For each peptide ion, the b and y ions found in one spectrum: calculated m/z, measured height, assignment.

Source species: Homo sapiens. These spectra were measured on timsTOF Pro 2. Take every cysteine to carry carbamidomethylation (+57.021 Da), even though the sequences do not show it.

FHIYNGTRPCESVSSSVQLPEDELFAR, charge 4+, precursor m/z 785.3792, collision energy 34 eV
393.224  3486 "y3", 398.219  4014 "b3", 488.740  10000 "y8^2", 506.309  3718 "y4", 545.282  1974 "y9^2", 635.351  2698 "y5",
731.830  822 "b12^2", 750.378  3782 "y6", 789.394  4705 "y14^2", 879.421  2795 "y7", 976.473  3323 "y8", 989.495  1842 "b8",
1025.476  1644 "b18^2", 1026.981  2500 "y18^2", 1075.507  1448 "y19^2", 1086.548  1842 "b9", 1089.557  1875 "y9", 1217.616  3914 "y10",
1375.621  2664 "b11"

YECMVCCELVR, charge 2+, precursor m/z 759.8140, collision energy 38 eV
293.113  3928 "b2", 387.271  4607 "y3", 453.144  4214 "b3", 516.314  2678 "y4", 584.184  3750 "b4", 676.345  3787 "y5",
683.253  1571 "b5", 836.375  10000 "y6", 935.444  2571 "y7", 1066.484  2500 "y8", 1132.357  1893 "b8", 1226.515  2893 "y9"

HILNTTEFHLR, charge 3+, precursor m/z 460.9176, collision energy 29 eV
425.262  6470 "y3", 478.277  8320 "b4", 572.330  9663 "y4", 579.325  7480 "b5", 701.373  7393 "y5", 802.421  10000 "y6",
809.415  7900 "b7", 903.468  8149 "y7", 1017.511  7061 "y8"

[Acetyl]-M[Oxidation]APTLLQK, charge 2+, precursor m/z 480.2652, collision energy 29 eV
261.090  6113 "b2", 275.171  5103 "y2", 358.143  6465 "b3", 388.255  10000 "y3", 459.191  6465 "b4", 501.340  2676 "y4",
572.275  4646 "b5", 685.359  1161 "b6"

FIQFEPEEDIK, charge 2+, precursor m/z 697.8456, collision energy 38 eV
375.224  3206 "y3", 389.218  7681 "b3", 504.266  8286 "y4", 633.309  6851 "y5", 665.329  1050 "b5", 730.362  10000 "y6",
859.404  6572 "y7", 891.425  2708 "b7", 1006.473  3206 "y8", 1134.531  3923 "y9"

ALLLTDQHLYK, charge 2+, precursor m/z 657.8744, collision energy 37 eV
298.213  1825 "b3", 310.176  1541 "y2", 411.297  2224 "b4", 423.260  2625 "y3", 512.344  2852 "b5", 560.319  1768 "y4",
688.378  5078 "y5", 803.405  4316 "y6", 892.489  1122 "b8", 904.452  10000 "y7", 1005.573  2319 "b9", 1017.536  4543 "y8",
1130.620  3157 "y9", 1168.636  1141 "b10"

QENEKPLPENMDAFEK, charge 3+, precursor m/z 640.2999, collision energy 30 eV
423.224  5386 "y3", 540.737  10000 "y9^2", 609.288  8203 "y5", 629.289  9102 "b5", 709.853  5640 "y12^2", 740.328  3269 "y6",
774.374  6089 "y13^2", 822.372  2949 "b14^2", 854.371  4424 "y7", 1080.467  4551 "y9"

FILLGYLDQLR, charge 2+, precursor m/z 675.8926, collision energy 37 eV
374.244  10000 "b3", 416.262  6504 "y3", 531.289  1311 "y4", 644.373  3787 "y5", 807.436  4563 "y6", 864.457  8105 "y7",
977.541  7959 "y8", 1090.625  4370 "y9", 1203.710  3933 "y10"

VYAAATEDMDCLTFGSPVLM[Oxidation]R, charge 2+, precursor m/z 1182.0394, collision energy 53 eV
263.139  10000 "b2", 322.154  2532 "y2", 405.213  6074 "b4", 435.238  4746 "y3", 631.360  7090 "y5", 775.413  6963 "y7",
922.482  6836 "y8", 1023.529  1962 "y9"

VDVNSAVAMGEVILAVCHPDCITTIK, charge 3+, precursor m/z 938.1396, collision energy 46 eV
314.171  5714 "b3", 361.245  7211 "y3", 428.214  5171 "b4", 462.292  7007 "y4", 586.283  6125 "b6", 672.326  1225 "y11^2",
685.352  10000 "b7", 735.407  5375 "y6", 756.389  7075 "b8", 764.387  3402 "y13^2", 820.929  9186 "y14^2", 850.434  2109 "y7",
887.429  4218 "b9", 944.451  7686 "b10", 947.487  2177 "y8", 963.495  3130 "y17^2", 1029.015  6464 "y18^2", 1064.534  4900 "y19^2",
1084.546  4832 "y9", 1114.068  5104 "y20^2", 1149.586  1701 "y21^2", 1193.102  7414 "y22^2", 1244.576  6329 "y10", 1250.124  3402 "y23^2",
1414.682  3402 "y12", 1469.767  5714 "b15"

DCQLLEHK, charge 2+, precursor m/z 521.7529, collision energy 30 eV
276.065  3333 "b2", 284.172  2253 "y2", 404.123  3428 "b3", 413.214  3079 "y3", 517.208  1111 "b4", 526.298  4443 "y4",
630.292  2571 "b5", 639.382  10000 "y5", 767.441  5078 "y6", 896.393  1968 "b7", 927.472  984 "y7"

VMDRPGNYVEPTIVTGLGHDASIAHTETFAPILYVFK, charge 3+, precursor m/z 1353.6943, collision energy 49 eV
294.181  4509 "y2", 393.250  3816 "y3", 556.313  3525 "y4", 736.864  5435 "b13^2", 783.422  8267 "y13^2", 879.534  6011 "y7",
1076.528  3064 "b20^2", 1097.639  1561 "y9", 1161.536  4219 "b10", 1165.613  10000 "y21^2", 1431.198  2312 "b27^2"

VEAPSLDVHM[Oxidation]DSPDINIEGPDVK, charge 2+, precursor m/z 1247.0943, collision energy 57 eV
484.240  4910 "b5", 644.325  2788 "y6", 757.409  10000 "y7", 871.452  7817 "y8", 1398.675  4910 "y13"

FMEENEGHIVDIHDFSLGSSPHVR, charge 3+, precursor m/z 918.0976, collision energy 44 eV
279.116  5781 "b2", 408.159  4624 "b3", 508.299  6592 "y4", 537.201  1156 "b4", 669.831  6821 "y12^2", 726.373  4971 "y13^2",
739.385  7920 "y7", 776.348  10000 "b13^2", 833.862  520 "b14^2", 852.469  3584 "y8", 889.963  1503 "y16^2", 939.501  7109 "y9",
950.912  5029 "b16^2", 958.492  6187 "y17^2", 974.367  1735 "b8", 987.003  6880 "y18^2", 1051.524  5146 "y19^2", 1086.569  3989 "y10",
1087.451  4336 "b9", 1201.596  4971 "y11", 1303.109  4277 "y23^2", 1414.631  4624 "b12"